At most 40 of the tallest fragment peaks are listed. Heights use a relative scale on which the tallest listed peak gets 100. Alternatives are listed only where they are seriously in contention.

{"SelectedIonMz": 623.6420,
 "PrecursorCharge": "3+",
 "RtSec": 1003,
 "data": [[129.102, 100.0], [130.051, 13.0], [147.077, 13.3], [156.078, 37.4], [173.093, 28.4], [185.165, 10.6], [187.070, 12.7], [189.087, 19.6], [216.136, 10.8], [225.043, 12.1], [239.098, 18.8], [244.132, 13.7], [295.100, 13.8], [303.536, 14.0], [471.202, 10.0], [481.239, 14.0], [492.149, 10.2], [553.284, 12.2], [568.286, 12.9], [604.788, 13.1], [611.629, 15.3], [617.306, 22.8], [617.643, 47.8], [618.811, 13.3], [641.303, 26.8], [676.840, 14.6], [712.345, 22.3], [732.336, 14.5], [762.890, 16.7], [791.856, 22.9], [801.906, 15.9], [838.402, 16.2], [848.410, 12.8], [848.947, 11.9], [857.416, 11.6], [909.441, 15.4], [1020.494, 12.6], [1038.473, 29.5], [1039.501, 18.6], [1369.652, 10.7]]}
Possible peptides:
  ESKTAASGVEANSRPLDH (99%)
Calculated mass: 1867.9024 Da | Intensity explained: 46% | Bonds covered: 10 of 17 | Protein match: PDZ and LIM domain protein 1 (PDLIM1, O00151) | Position in protein: 164-181 | Neutral mass: 1867.904 Da | Residues the ladder does not order: E1-K3, S7-G8, N12-R14, P15-D17
Annotated peaks: y1 (156.078); y4 (481.239); y7 (838.402); y8 (909.441); y9 (1038.473); y12²⁺ (641.303); y13²⁺ (676.840); y14²⁺ (712.345); y15²⁺ (762.890); b3²⁺ (173.093); b8 (732.336); b17²⁺ (857.416); y9-H2O (1020.494); b17-H2O²⁺ (848.410); a2 (189.087); parent-H2O³⁺ (617.643); SK internal (216.136)

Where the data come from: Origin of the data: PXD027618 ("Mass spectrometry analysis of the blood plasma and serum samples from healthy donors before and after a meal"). Taxon: Homo sapiens. Conditions of this sample: material: blood serum; clinical group: healthy; extract: endogenous peptides (below 10 kDa ultrafiltrate, C18 desalted). Protease digestion: not performed. MS used: Q Exactive HF.